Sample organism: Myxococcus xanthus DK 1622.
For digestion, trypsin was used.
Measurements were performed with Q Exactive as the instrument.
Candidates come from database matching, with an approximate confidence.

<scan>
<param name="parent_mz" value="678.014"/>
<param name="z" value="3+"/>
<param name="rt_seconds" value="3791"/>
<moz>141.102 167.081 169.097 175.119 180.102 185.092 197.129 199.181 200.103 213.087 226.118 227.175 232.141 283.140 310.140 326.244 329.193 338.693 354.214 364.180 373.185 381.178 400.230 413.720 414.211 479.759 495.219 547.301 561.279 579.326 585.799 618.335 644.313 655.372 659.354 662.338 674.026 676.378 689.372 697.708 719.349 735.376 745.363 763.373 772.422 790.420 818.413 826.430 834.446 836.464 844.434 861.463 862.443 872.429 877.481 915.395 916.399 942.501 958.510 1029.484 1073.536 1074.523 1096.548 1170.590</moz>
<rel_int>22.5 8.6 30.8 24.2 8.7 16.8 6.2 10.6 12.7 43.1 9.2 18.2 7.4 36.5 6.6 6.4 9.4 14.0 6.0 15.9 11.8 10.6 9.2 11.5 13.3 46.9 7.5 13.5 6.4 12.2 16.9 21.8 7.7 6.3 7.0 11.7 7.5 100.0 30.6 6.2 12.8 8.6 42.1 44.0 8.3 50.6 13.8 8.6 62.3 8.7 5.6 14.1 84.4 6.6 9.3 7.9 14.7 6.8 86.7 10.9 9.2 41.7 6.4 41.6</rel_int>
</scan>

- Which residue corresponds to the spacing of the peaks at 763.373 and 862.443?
  Measured gap 99.070 versus residue mass 99.068: a match to valine (V).

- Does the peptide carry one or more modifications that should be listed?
  Negative.

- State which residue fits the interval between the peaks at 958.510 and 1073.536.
  They sit 115.026 apart, and that matches aspartate (D) (residue mass 115.027).

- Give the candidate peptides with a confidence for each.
  RQEFTTVPDPANPGSFIR
Probability correct: 0.99
Other possibilities: none

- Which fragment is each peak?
  141.102 (int PA-CO), 169.097 (int PA), 175.119 (y1), 185.092 (int PD-CO), 197.129 (int VP), 213.087 (int PD), 283.140 (int PAN), 310.140 (int PDP), 338.693 (y6++), 373.185 (b6-H2O++), 381.178 (int PDPA), 414.211 (b3), 479.759 (y9++), 495.219 (int PDPAN), 561.279 (b4), 579.326 (y5), 585.799 (y11++), 644.313 (b5-H2O), 659.354 (y6-NH3), 676.378 (y6), 735.376 (a6), 745.363 (b6-H2O), 763.373 (b6), 790.420 (y7), 834.446 (a7), 844.434 (b7-H2O), 861.463 (y8), 862.443 (b7), 958.510 (y9), 1073.536 (y10), 1074.523 (b9), 1170.590 (y11)